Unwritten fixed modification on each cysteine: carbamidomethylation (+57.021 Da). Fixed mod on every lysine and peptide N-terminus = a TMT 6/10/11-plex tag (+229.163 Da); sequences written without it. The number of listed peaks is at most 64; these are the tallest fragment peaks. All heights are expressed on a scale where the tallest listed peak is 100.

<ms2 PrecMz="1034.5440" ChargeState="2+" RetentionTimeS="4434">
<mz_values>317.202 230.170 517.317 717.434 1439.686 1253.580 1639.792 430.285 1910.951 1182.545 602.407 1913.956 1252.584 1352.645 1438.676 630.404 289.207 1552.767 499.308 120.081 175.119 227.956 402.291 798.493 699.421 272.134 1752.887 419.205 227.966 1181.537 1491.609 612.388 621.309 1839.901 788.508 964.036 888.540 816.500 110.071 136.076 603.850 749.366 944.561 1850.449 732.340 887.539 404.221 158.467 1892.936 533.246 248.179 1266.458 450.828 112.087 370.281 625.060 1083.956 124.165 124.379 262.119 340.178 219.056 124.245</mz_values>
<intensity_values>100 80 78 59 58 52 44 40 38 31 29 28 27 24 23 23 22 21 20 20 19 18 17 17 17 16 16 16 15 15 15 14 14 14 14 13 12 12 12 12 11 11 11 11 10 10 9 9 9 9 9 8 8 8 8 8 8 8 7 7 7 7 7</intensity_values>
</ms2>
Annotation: 112.087 R-NH3 immonium | 120.081 F immonium | 175.119 y1 | 230.170 cleaved tag | 262.119 internal-GGF | 272.134 y3-NH3 | 289.207 a1 | 317.202 b1 | 402.291 a2 | 419.205 y4-NH3 | 430.285 b2 | 499.308 b3-H2O | 517.317 b3 | 533.246 y6-NH3 | 602.407 a4 | 612.388 b4-H2O | 621.309 y7 | 630.404 b4 | 699.421 b5-H2O | 717.434 b5 | 732.340 y9-NH3 | 749.366 y9 | 788.508 a6 | 798.493 b6-H2O | 816.500 b6 | 887.539 b7 | 944.561 b8 | 1181.537 y15 | 1252.584 y16 | 1438.676 y18
Best hit: SISISVAGGGGGFGAAGGFGGR, 99%
Calculated mass: 2067.0700 Da | Mass error: +1.6 ppm | Share of listed intensity explained: 57% | Bonds covered: 11 of 21 | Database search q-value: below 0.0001 | Protein match: Keratin, type II cytoskeletal 2 epidermal (KRT2, P35908) | Organism: Homo sapiens | Order taken from the database: G9-F13, G14-A15, A16-G21

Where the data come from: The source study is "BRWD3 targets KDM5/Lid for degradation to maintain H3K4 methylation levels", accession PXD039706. The sample was taken from Drosophila melanogaster. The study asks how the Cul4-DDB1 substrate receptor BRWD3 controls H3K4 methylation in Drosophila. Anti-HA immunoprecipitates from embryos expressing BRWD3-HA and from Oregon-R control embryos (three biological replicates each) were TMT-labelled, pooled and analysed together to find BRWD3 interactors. Sample details: material: embryos; time: 18-24 h after egg laying; extract: anti-HA immunoprecipitation; mixed conditions: BRWD3-HA IP and Oregon-R control IP, 3 replicates each. Proteins were proteolysed with trypsin. Instrument used: Orbitrap Fusion. Fragmentation used: HCD.